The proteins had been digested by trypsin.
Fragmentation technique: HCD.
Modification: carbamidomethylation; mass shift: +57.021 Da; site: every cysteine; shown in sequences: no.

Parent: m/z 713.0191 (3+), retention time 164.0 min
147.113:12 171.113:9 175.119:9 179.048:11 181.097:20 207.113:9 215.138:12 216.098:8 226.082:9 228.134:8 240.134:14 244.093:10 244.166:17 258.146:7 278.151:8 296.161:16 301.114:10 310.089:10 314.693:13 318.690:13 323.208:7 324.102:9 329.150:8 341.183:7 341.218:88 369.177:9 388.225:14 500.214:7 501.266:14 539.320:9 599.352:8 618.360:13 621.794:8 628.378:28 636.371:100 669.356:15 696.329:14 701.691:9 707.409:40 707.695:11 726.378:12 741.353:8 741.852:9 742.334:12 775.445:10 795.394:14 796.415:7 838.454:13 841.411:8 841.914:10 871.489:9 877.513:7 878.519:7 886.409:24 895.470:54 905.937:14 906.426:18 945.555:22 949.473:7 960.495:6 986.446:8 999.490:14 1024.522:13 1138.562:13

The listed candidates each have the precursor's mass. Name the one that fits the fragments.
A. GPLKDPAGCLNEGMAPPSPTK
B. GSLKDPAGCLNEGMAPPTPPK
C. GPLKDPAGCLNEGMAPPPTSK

Candidate B.

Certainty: very high, 99%
Fragment ions:
y1+	147.11
y2+	244.17
y3+	341.22
y3++	171.11
y5+	539.32
y6+	636.37
y6++	318.69
y7+	707.41
y8+	838.45
y9+	895.47
y10+	1024.52
y11+	1138.56
b3+	258.15
b5+	501.27
b7+	669.36
b8+	726.38
b9+	886.41
b10+	999.49
b12++	621.79
y3-H2O+	323.21
y6-H2O+	618.36
b3-H2O+	240.13
b15-H2O++	742.33
int(NE-CO)	216.10
int(NE-H2O)	226.08
int(LN)	228.13
int(NE)	244.09
int(PPT-H2O)	278.15
int(PPT)	296.16
int(NEG)	301.11
int(KDP)	341.18